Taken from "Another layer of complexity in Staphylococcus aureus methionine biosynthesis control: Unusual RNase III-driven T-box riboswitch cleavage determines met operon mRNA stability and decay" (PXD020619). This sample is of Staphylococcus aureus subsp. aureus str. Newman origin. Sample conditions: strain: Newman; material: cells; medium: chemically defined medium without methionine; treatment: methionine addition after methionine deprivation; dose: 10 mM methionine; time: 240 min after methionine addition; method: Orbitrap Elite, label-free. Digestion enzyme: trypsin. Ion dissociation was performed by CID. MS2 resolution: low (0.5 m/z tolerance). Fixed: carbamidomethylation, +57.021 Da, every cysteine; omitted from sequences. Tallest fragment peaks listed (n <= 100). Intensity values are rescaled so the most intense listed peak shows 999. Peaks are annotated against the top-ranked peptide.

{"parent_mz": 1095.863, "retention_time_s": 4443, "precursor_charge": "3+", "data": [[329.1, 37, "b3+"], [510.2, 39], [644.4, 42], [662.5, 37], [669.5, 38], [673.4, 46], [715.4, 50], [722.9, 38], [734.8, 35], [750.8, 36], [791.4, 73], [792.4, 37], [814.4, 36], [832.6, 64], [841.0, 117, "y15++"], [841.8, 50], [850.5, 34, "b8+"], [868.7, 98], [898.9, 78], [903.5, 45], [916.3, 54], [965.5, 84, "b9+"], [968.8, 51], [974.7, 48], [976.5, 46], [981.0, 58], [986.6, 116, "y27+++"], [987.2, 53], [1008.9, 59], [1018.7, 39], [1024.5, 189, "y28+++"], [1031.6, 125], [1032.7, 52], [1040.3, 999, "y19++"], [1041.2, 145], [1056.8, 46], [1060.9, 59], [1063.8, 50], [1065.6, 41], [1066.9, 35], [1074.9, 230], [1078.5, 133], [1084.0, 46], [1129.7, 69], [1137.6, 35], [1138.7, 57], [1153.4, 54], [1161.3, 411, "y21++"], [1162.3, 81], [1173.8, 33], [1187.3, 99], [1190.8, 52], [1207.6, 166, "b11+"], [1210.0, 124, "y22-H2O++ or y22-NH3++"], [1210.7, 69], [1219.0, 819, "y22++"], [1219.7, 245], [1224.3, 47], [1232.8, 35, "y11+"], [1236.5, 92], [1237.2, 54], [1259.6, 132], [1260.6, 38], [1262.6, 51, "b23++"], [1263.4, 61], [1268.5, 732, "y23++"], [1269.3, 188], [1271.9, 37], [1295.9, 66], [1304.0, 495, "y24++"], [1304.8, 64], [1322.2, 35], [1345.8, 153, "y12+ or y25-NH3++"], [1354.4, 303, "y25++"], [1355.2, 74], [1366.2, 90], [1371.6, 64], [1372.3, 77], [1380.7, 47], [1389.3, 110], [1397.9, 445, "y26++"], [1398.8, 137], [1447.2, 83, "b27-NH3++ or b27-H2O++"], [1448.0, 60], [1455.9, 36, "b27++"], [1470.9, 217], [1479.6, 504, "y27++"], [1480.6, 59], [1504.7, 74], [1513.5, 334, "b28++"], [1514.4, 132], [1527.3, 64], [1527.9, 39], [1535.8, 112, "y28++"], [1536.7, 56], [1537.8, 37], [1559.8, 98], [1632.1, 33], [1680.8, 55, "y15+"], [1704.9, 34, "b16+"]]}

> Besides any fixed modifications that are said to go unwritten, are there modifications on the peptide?
Yes. On the peptide: oxidation on M25.

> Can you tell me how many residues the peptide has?
30 residues.

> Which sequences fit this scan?
#1 SQIYSTAVDNQPSVDVHVLQGERPM(ox)AADNK: almost certain, 99%

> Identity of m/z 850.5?
You are looking at b8+ at m/z 850.5, which corresponds to the first 8 residues (SQIYSTAV), charge 1+.

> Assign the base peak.
The identity of the m/z 1040.3 peak is y19++: the last 19 residues (PSVDVHVLQGERPMAADNK), charge 2+.

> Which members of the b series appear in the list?
b3, b8, b9, b11, b16, b23, b27 and b28.

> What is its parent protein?
Chaperone protein DnaK (dnaK, A6QHC3), residues 393 to 422.